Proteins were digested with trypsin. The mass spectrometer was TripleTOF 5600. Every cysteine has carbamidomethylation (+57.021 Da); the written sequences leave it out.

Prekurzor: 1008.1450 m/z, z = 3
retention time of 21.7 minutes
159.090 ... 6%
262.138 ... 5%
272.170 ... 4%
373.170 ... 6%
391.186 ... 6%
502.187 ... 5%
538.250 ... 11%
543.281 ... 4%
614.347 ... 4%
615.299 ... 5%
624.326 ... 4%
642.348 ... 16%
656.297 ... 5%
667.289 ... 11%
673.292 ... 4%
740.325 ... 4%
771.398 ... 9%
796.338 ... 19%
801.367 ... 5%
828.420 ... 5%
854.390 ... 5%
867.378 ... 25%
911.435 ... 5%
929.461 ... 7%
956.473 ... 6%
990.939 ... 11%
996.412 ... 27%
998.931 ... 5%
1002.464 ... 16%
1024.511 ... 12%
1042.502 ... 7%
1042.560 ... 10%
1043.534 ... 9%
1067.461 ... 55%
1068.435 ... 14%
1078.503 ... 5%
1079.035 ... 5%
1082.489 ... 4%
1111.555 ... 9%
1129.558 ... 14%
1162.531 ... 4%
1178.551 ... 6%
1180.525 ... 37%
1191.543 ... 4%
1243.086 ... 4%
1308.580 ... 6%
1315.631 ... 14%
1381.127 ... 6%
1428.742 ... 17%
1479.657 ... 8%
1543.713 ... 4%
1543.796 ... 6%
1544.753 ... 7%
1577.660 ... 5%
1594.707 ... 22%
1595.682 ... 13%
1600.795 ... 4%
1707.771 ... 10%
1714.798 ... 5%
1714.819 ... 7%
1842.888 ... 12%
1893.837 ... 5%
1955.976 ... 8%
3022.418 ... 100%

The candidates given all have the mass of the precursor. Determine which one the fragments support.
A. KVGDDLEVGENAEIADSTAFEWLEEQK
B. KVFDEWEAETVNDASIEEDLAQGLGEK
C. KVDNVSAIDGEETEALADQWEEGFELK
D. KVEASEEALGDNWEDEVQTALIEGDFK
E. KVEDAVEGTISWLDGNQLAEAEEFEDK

Option: E; peptide: KVEDAVEGTISWLDGNQLAEAEEFEDK.

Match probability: 0.99
Fragment assignments: y2+ = 262.138 | y3+ = 391.186 | y4+ = 538.250 | y5+ = 667.289 | y6+ = 796.338 | y7+ = 867.378 | y8+ = 996.412 | y9+ = 1067.461 | y10+ = 1180.525 | y11+ = 1308.580 | y13+ = 1479.657 | y13++ = 740.325 | y14+ = 1594.707 | y15+ = 1707.771 | y15++ = 854.390 | y16+ = 1893.837 | y17++ = 990.939 | b5+ = 543.281 | b6+ = 642.348 | b7+ = 771.398 | b8+ = 828.420 | b9+ = 929.461 | b10+ = 1042.560 | b11+ = 1129.558 | b12+ = 1315.631 | b13+ = 1428.742 | b15+ = 1600.795 | b16+ = 1714.819 | b17+ = 1842.888 | b18+ = 1955.976 | b22++ = 1178.551 | b23++ = 1243.086 | b25++ = 1381.127 | y3-H2O+ = 373.170 | y10-H2O+ = 1162.531 | y14-NH3+ = 1577.660 | b6-H2O+ = 624.326 | b9-H2O+ = 911.435 | b10-H2O+ = 1024.511 | b11-H2O+ = 1111.555 | a6+ = 614.347 | p-NH3+++ = 1002.464 | p+ = 3022.418 | imm. W = 159.090